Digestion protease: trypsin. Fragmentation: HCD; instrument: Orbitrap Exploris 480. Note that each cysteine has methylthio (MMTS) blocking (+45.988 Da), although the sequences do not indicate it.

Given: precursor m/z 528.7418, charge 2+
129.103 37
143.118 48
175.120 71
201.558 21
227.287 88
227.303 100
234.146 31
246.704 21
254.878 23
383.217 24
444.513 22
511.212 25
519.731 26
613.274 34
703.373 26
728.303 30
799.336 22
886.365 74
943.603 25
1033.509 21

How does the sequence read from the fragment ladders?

The precursor at m/z 528.7418 with charge 2+ has a neutral mass of 1055.469 Da.

The y series is read from the C-terminus and starts from water plus a proton (19.018):
y1 175.120: +156.102 = R
y3 383.217: +208.097 = a gap, perhaps A + H
y5 613.274: +230.057 = possibly D + D
y6 728.303: +115.029 = D
y7 799.336: +71.033 = A
y8 886.365: +87.029 = S
Whole peptide (MH+) minus the last y ion: 170.11 = a gap, perhaps A + V, or G + L/I

Combined: [gap 170.11]SAD[gap 230.057][gap 208.097]R. These steps give only the mass of each gap.

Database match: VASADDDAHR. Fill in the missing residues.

170.11 = VA (calculated 170.106)
230.057 = DD (calculated 230.054)
208.097 = AH (calculated 208.096)
Its calculated mass is 1055.463 Da, and the precursor gives 1055.469.

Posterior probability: 0.90
Ion assignments: {"y1": 175.120, "y3": 383.217, "y5": 613.274, "y6": 728.303, "y7": 799.336, "y8": 886.365, "a2": 143.118, "precursor-H2O^2": 519.731}